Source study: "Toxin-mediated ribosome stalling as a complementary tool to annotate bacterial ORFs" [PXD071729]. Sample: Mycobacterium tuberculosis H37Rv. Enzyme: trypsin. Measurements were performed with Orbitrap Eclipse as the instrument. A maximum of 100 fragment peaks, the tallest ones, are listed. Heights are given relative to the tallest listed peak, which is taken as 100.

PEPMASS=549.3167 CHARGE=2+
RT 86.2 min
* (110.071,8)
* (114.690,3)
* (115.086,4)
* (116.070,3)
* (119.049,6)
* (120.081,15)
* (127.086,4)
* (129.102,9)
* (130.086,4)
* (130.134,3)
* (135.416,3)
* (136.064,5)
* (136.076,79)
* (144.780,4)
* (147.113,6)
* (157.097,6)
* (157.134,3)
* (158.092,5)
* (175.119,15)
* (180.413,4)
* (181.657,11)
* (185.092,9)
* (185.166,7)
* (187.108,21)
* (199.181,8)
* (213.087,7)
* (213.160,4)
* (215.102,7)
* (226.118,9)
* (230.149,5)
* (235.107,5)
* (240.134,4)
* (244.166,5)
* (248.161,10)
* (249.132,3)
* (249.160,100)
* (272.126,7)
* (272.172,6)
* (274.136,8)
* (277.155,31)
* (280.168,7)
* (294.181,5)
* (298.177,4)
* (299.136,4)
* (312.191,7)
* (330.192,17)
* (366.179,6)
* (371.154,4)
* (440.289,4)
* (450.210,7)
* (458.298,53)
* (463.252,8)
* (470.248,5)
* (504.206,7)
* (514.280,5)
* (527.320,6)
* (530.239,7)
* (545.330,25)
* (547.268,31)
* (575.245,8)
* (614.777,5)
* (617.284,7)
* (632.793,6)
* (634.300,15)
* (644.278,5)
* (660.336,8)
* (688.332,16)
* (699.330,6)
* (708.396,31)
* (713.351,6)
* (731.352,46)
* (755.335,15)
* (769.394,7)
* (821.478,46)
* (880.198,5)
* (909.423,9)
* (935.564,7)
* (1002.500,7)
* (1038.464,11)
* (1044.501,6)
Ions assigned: 129.102 is y1-H2O, 130.086 is y1-NH3, 136.076 is imm. Y, 147.113 is y1, 157.097 is SP-CO internal, 185.092 is SP internal, 230.149 is y2-H2O, 248.161 is y2, 249.160 is a2, 277.155 is b2, 280.168 is SPL-H2O internal, 294.181 is PLT-H2O internal, 298.177 is SPL internal, 312.191 is PLT internal, 440.289 is y4-H2O, 458.298 is y4, 527.320 is y5-H2O, 545.330 is y5, 708.396 is y6, 821.478 is y7
Proposed peptide: YLLYSPLTK, 0.99
Formula: C54H84N10O14; Monoisotopic mass: 1096.6168 Da; Protein: Probable acyl-CoA dehydrogenase FadE4 (fadE4, P96414); Residues the ladder does not order: Y1-L2, P6-L7
Apparently also in the isolation window: APYENLMVPSPSMGR, charge 3, m/z 550.27; its peaks: 175.119 is y1, 547.268 is y5, 575.245 is b5, 634.300 is y6, 688.332 is b6, 731.352 is y7